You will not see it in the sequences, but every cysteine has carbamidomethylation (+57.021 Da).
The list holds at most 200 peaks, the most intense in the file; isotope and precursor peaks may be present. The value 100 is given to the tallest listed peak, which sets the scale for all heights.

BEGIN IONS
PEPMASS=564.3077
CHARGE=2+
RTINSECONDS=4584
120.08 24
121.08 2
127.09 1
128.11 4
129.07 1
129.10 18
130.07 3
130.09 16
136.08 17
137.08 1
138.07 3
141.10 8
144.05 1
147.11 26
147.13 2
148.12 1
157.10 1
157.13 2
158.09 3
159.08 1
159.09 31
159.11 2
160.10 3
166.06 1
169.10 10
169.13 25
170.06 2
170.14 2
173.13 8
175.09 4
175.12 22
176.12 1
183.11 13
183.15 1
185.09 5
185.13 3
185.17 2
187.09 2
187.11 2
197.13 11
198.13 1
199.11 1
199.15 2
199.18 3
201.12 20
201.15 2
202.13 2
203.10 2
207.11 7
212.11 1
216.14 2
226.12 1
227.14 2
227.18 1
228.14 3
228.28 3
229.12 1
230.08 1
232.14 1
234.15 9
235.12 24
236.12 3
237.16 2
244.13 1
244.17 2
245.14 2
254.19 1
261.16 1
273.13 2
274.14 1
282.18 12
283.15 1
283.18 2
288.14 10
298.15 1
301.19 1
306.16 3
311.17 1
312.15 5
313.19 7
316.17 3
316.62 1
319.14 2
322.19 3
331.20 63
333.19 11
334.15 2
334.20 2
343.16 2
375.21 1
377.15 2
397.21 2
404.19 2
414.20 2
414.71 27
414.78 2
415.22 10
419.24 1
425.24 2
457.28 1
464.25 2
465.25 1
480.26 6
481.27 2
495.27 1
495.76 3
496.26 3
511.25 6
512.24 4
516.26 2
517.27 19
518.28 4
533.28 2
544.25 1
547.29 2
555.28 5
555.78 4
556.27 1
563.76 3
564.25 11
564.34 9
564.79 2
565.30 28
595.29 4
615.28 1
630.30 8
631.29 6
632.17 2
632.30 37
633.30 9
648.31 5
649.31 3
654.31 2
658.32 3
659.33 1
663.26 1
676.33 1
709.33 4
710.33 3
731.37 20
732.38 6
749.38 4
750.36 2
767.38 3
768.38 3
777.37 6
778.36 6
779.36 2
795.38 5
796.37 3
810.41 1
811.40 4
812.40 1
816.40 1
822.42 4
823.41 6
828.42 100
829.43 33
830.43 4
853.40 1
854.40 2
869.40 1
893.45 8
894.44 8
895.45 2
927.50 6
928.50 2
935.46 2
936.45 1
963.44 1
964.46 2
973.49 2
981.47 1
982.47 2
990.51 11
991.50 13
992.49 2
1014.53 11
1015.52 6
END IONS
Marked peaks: 175.12 y1, 404.19 y3, 517.27 y4, 632.30 y5, 731.37 y6, 828.42 y7, 414.71 y7(2+), 927.50 y8, 464.25 y8(2+), 1014.53 y9, 201.12 b2, 158.09 y1-17, 615.28 y5-17, 810.41 y7-18, 811.40 y7-17, 183.11 b2-18, 282.18 b3-18, 173.13 a2, 312.15 int PVD, 343.16 int DLN, 425.24 int PVDL, 654.31 int PVDLND, 176.12 y1+i, 202.13 b2+i, 283.18 b3-18+i, 415.22 y7(2+)+i, 518.28 y4+i, 633.30 y5+i, 732.38 y6+i, 812.40 y7-17+i, 829.43 y7+i, 830.43 y7+2i, 928.50 y8+i, 1015.52 y9+i
Top candidate: ISVPVDLNDR
Reliability: firm, 99%
PTMs: none
Formula: C48H82N14O17
Error: +2.3 ppm
Share of listed intensity explained: 37%
Bond coverage: 8 of 9
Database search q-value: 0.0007
Source protein: T-complex protein 1 subunit gamma (101744569, A0A8R1WM51)
Residues: 141-150
Species: Bombyx mori
Neutral mass: 1126.601 Da
Probable co-eluting peptide: HPALNDFWK, charge 2, m/z 564.28; its peaks: 147.11 y1, 235.12 b2, 306.16 b3, 333.19 y2, 419.24 b4, 533.28 b5, 595.29 y4, 648.31 b6, 709.33 y5, 795.38 b7, 822.42 y6, 893.45 y7, 990.51 y8

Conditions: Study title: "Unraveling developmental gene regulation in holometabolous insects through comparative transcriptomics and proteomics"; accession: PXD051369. Biological source: Bombyx mori. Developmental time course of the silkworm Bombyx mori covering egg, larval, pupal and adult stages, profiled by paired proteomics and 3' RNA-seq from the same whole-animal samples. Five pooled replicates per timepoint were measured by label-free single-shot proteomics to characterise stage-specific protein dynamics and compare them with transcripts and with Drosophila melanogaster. Conditions of this sample: material: whole animal; time: egg, freshly laid (white); stage: egg. Digestion enzyme: trypsin. MS/MS on Orbitrap Exploris 480, fragmentation by HCD.